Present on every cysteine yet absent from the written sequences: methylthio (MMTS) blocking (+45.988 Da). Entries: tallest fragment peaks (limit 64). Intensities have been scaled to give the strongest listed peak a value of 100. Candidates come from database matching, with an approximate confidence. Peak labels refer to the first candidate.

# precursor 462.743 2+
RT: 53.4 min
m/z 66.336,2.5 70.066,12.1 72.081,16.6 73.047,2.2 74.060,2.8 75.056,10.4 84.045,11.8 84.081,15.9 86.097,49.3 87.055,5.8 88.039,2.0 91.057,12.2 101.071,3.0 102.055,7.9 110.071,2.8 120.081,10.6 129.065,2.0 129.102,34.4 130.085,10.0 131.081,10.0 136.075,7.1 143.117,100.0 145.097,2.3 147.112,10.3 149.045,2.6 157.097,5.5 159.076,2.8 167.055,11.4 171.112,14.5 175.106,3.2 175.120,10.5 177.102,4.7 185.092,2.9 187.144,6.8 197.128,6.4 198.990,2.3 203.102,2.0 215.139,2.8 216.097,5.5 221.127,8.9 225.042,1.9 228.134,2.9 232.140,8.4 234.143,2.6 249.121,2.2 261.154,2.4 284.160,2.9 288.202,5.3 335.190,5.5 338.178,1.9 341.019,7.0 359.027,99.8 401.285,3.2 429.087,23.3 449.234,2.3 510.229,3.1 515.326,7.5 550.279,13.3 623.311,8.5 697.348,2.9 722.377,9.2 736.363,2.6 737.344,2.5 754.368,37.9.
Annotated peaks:
y1 +K 147.112
y2 +S 234.143
y3 +T 335.190
y4 +N 449.234
y5 +T 550.279
y6 +F 697.348
y7 +G 754.368
b2 +GI 171.112
b3 +G 228.134
y1-H2O 129.102
y1-NH3 130.085
y7-H2O 736.363
y7-NH3 737.344
a2 143.117
immonium T 74.060
immonium K-NH3 84.081
immonium L/I 86.097
immonium N 87.055
immonium F 120.081
Sequences that fit:
  GIGFTNTSK | 99%
Mods: none; Chemical formula: C40H65N11O14; Monoisotopic mass: 923.4712 Da; Matched intensity: 47%; Backbone bonds with an ion: 7 of 8; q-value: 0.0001; Organism: Saccharomyces cerevisiae; Observed mass: 923.471 Da; Order not shown by the fragments: G1-I2

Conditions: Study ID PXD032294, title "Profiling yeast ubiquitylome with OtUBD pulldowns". Source organism: Saccharomyces cerevisiae. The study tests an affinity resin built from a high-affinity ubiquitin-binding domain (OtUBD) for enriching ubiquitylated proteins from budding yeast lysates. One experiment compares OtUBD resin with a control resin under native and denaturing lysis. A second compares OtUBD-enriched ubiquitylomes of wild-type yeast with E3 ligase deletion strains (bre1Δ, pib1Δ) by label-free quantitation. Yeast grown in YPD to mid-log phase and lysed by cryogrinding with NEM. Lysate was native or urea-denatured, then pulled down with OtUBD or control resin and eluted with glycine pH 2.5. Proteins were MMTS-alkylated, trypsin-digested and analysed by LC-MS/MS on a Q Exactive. Recorded for this sample: material: whole cell lysate, affinity pulldown eluate; medium: YPD; time: mid-exponential phase. Enzyme used for proteolysis: trypsin. For these measurements the instrument was Q Exactive.